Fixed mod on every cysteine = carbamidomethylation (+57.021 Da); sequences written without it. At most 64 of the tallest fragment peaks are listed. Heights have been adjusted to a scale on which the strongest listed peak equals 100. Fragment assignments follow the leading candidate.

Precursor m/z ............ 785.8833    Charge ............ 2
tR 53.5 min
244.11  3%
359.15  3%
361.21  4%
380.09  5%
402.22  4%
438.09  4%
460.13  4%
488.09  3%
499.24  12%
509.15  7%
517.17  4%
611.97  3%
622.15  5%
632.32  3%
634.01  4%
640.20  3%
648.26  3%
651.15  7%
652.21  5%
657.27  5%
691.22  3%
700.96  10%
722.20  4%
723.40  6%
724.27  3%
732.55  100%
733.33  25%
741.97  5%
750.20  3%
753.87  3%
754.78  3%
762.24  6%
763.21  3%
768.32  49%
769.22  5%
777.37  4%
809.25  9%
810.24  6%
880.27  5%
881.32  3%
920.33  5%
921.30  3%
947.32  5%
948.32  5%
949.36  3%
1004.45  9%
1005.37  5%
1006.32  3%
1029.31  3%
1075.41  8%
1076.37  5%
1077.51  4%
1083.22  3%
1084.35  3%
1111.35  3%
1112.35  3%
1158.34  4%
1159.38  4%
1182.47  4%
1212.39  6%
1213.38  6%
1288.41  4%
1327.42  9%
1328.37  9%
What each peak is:
402.22	y4
632.32	y6
1182.47	y11
460.13	b5
517.17	b6
499.24	b6-H2O
361.21	a4
Peptide call: FGAIAGCM[Dioxidation]VTEGVVK
Estimated confidence: low

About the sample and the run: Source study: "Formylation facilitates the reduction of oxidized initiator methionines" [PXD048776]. Sample species: Escherichia coli. Recorded for this sample: method: C18 nanoLC, Orbitrap Fusion Lumos, positive mode, DDA CID. The proteins had been digested by trypsin. The experiment used CID for fragmentation. Fragments were measured at unit resolution, so match them within 0.5 m/z.